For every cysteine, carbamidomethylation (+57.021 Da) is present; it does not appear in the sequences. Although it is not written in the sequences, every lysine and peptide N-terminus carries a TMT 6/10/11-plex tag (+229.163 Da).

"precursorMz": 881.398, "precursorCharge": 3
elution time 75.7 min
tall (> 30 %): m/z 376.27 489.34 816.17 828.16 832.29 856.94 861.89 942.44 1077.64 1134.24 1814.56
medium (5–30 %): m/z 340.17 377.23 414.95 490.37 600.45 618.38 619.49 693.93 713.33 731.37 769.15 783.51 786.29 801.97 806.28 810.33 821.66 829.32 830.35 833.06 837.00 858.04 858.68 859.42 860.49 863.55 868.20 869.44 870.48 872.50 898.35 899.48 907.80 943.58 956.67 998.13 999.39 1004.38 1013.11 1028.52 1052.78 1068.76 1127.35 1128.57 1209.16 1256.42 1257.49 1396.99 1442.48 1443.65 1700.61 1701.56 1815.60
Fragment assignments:
y(1) +K: 376.27
y(2) +I: 489.34
y(3) +E: 618.38
y(4) +L: 731.37
y(5)++ +P: 414.95
y(6) +N: 942.44
y(10)++: 693.93
b(5): 769.15
b(8) +DNE: 1127.35
b(9) +E: 1256.42
b(11) +GE: 1442.48
b(13) +EE: 1700.61
b(14) +N: 1814.56
b(15)++ +P: 956.67
b(16)++ +L: 1013.11
b(17)++ +E: 1077.64
b(18)++ +I: 1134.24
b(13)-H3PO4++: 801.97
b(6)-H3PO4 or b(12)++: 786.29
b(14)++ or b(15)-H3PO4++: 907.80
y(1) isotope: 377.23
y(2) isotope: 490.37
y(3) isotope: 619.49
y(6) isotope: 943.58
b(9) isotope: 1257.49
b(11) isotope: 1443.65
b(13) isotope: 1701.56
b(14) isotope: 1815.60
Proposed sequence: GGEDT[+79.9663]DNEEGEEENPLEIK
Conf.: confident
PTMs: phosphorylation on T5
Formula: C100[13C]8H171N24[15N]2O48P
Intensity explained: 52%
Cleavages seen: 10 of 18
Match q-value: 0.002
Precursor neutral mass: 2641.172 Da
Order not shown by the fragments: G1-T5, D6-E8, G10-E11

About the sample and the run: Derived from Homo sapiens. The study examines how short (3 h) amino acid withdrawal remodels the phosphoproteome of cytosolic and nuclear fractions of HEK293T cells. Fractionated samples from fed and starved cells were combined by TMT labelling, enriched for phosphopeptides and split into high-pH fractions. Sample details: strain: HEK293T; material: cells; extract: phosphopeptide enrichment (Fe-NTA); fraction: 1. The peptides result from digestion with trypsin. Instrument: Orbitrap Fusion Lumos (fragmentation by CID). Fragment m/z values are accurate only to about 0.5.